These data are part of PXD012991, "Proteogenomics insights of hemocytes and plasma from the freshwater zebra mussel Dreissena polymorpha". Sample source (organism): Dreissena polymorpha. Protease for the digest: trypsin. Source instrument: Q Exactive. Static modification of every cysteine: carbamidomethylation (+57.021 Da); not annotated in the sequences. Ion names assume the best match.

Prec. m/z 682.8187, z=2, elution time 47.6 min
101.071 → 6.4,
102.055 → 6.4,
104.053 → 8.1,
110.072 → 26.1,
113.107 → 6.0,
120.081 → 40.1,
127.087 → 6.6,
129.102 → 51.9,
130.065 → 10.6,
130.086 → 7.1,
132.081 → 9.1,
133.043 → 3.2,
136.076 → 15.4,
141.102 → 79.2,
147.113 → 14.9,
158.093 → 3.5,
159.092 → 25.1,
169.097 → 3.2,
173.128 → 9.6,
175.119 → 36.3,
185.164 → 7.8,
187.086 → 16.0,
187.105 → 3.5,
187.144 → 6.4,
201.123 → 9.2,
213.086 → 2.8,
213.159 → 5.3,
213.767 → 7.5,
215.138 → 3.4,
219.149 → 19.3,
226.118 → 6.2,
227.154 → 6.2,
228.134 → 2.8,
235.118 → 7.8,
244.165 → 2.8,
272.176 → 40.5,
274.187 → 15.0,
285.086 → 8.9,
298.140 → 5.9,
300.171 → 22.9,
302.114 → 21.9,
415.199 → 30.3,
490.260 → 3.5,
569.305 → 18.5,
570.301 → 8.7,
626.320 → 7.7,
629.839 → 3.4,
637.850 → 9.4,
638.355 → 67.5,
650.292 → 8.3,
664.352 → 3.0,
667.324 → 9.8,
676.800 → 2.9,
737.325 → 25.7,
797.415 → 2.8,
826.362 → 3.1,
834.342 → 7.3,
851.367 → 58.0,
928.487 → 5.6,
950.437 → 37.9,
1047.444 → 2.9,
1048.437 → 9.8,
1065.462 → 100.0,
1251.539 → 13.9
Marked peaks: 175.119 = y1+, 274.187 = y2+, 490.260 = y4+, 650.292 = y5+, 737.325 = y6+, 851.367 = y7+, 950.437 = y8+, 1065.462 = y9+, 1251.539 = y10+, 300.171 = b2+, 415.199 = b3+, 158.093 = y1-NH3+, 834.342 = y7-NH3+, 1047.444 = y9-H2O+, 1048.437 = y9-NH3+, 272.176 = a2+, 302.114 = int(WD), 102.055 = imm E, 133.043 = imm C(cam), 159.092 = imm W
Peptide: IWDVNSCSEVR
Estimated probability: 99%
Molecular formula: C57H89N17O20S; Bond coverage: 9 of 10; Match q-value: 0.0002; Measured neutral mass: 1363.623 Da; Order not shown by the fragments: S8-E9